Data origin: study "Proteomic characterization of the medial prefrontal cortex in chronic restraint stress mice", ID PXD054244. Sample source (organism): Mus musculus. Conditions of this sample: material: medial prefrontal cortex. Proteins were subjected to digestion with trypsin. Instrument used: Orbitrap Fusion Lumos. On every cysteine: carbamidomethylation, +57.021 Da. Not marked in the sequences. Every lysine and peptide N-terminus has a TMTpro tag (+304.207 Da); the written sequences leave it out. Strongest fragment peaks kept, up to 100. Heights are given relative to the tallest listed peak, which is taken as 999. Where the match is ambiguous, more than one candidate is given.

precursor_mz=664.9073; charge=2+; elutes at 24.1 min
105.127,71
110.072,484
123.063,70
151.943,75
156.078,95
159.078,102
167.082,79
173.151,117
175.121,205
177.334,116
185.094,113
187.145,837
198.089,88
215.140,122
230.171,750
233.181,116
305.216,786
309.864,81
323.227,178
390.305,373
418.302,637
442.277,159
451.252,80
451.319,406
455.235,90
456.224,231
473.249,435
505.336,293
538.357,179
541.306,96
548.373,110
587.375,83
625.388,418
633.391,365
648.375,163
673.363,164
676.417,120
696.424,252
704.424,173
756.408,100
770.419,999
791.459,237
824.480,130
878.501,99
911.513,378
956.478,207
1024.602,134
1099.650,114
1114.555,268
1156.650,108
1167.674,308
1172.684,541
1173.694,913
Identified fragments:
| m/z | ion |
|---|---|
| 451.319 | y1 |
| 538.357 | y2 |
| 625.388 | y3 |
| 696.424 | y4 |
| 824.480 | y5 |
| 911.513 | y6 |
| 418.302 | b1 |
| 505.336 | b2 |
| 633.391 | b3 |
| 704.424 | b4 |
| 791.459 | b5 |
| 878.501 | b6 |
| 390.305 | a1 |
| 305.216 | intact tag |
Peptide: LSQASSK
Chance of being right: 99%
Molecular formula: C45[13C]14H103N11[15N]4O18 | Calculated monoisotopic mass: 1327.7957 Da | Source protein: Phosphatidylinositol 3-kinase regulatory subunit alpha (Pik3r1, P26450)